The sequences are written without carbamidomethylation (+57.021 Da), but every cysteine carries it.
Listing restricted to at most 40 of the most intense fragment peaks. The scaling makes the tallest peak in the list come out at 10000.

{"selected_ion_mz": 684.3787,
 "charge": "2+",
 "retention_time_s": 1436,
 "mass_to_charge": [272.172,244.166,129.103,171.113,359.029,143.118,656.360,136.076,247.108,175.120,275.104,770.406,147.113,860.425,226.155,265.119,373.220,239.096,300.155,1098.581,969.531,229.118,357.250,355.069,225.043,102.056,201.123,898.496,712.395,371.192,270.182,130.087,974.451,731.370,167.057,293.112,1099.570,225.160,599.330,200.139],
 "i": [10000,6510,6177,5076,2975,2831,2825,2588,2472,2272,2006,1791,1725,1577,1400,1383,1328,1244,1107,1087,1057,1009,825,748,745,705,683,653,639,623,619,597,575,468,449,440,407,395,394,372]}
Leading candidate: VAVEAKNPSDLPK (99%)
Molecular formula: C60H102N16O20
Theoretical neutral mass: 1366.7456 Da
Error: -2.0 ppm
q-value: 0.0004
Species: Leishmania mexicana
Labelled peaks: 102.056 imm. E, 129.103 y1-H2O, 130.087 y1-NH3, 143.118 a2, 147.113 y1, 171.113 b2, 226.155 y2-H2O, 244.166 y2, 270.182 b3, 300.155 internal AVE, 357.250 y3, 371.192 internal AVEA, 599.330 y11²⁺, 656.360 y6, 712.395 b7, 770.406 y7, 898.496 y8, 969.531 y9, 1098.581 y10

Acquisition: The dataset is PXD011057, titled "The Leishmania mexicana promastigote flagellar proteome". Derived from Leishmania mexicana MHOM/GT/2001/U1103. Sample details: run type: fraction series; time: promastigote stage; material: deflagellated cell bodies; extract: detergent-soluble (1% octylglucoside supernatant); fraction: gel slice 3. Proteins were subjected to digestion with trypsin. Acquisition was done on Q Exactive.